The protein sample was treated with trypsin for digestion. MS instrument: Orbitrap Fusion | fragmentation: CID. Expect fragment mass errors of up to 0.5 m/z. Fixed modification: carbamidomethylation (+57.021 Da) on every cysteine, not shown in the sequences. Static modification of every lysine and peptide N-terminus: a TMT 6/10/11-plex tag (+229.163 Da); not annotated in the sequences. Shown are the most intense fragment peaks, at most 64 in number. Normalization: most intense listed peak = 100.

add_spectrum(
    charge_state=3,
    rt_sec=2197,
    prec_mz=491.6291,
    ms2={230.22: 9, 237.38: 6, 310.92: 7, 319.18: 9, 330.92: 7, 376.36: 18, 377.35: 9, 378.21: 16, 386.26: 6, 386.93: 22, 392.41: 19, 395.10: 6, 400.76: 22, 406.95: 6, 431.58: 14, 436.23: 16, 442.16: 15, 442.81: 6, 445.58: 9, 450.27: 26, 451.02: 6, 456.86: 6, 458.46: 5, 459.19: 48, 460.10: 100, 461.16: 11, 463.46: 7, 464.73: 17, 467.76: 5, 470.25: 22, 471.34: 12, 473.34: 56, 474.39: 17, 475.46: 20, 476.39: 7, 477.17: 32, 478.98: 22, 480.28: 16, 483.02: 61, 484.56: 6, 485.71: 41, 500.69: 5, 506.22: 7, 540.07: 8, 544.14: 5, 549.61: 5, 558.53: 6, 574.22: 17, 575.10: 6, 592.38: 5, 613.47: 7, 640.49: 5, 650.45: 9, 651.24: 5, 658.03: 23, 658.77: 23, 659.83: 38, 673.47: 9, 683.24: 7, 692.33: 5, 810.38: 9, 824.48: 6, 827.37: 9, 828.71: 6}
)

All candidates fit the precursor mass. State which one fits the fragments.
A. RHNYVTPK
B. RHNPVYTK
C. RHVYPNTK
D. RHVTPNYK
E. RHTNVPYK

Best fit: A
Matched b and y ions stand at 13 for A, 8 for B, 7 for C, 6 for D and 7 for E.

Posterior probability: 0.99
Marked peaks: b3++ (319.18) | y1 (376.36) | b1 (386.26) | b4++ (400.76) | b5++ (450.27) | y2 (473.34) | y2 13C (474.39) | precursor-H2O+++ (485.71) | y3 (574.22) | y3 13C (575.10) | y4 (673.47)